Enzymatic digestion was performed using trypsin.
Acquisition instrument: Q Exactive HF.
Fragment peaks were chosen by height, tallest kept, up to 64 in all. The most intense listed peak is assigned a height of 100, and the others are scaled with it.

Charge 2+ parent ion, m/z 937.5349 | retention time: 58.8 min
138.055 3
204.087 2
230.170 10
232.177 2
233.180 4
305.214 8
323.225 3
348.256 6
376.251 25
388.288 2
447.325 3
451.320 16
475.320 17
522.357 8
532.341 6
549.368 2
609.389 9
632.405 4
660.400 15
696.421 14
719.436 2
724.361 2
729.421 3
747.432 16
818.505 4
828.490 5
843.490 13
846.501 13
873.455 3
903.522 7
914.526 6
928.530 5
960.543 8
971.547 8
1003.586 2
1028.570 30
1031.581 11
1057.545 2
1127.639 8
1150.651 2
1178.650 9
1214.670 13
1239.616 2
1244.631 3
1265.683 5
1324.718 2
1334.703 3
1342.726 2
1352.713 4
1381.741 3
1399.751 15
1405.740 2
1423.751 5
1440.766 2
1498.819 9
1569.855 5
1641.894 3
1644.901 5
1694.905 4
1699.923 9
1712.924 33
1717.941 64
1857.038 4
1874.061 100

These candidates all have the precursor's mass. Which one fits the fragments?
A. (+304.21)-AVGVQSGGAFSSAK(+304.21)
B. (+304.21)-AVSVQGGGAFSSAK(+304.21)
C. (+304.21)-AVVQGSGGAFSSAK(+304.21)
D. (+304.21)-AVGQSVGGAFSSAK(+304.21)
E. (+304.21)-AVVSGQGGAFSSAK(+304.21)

D, namely (+304.21)-AVGQSVGGAFSSAK(+304.21).

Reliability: 0.99
Fragment assignments:
- whole tag, 305.214
- a1, 348.256
- b1, 376.251
- a2, 447.325
- y1, 451.320
- b2, 475.320
- y2, 522.357
- b3, 532.341
- y3, 609.389
- a4, 632.405
- b4, 660.400
- y4, 696.421
- a5, 719.436
- b5-H2O, 729.421
- b5, 747.432
- a6, 818.505
- b6-H2O, 828.490
- y5, 843.490
- b6, 846.501
- b7, 903.522
- y6, 914.526
- p-H2O(2+), 928.530
- b8, 960.543
- y7, 971.547
- a9, 1003.586
- y8, 1028.570
- b9, 1031.581
- y9, 1127.639
- a10, 1150.651
- b10, 1178.650
- y10, 1214.670
- b11, 1265.683
- y11-H2O, 1324.718
- b12-H2O, 1334.703
- y11, 1342.726
- b12, 1352.713
- y12-H2O, 1381.741
- y12, 1399.751
- b13-H2O, 1405.740
- b13, 1423.751
- y13, 1498.819
- p, 1874.061